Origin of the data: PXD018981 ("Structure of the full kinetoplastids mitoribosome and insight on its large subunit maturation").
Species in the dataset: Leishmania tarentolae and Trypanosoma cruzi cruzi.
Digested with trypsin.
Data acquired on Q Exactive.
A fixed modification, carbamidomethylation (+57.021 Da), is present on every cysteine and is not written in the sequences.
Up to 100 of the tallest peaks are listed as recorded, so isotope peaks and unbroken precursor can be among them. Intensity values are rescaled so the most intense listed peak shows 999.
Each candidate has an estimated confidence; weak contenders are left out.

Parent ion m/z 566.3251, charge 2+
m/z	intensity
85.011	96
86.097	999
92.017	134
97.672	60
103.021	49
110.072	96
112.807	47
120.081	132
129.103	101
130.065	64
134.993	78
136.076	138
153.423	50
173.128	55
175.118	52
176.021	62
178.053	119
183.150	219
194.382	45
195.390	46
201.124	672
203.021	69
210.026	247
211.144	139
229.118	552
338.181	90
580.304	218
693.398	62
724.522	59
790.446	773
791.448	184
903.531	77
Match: DIIPIIEYR
ID confidence: very high, 99%
Modified residues: none | Precursor mass error: +1.8 ppm | Share of listed intensity explained: 72% | Measured neutral mass: 1130.636 Da | Residues whose order the peaks leave open: D1-I2, I6-E7
Fragment annotation: [(86.097, "imm(L/I)"), (136.076, "imm(Y)"), (175.118, "y1"), (183.150, "int. IP-28"), (201.124, "a2"), (211.144, "int. IP"), (229.118, "b2"), (338.181, "y2"), (580.304, "y4"), (693.398, "y5"), (790.446, "y6"), (791.448, "y6 iso1"), (903.531, "y7")]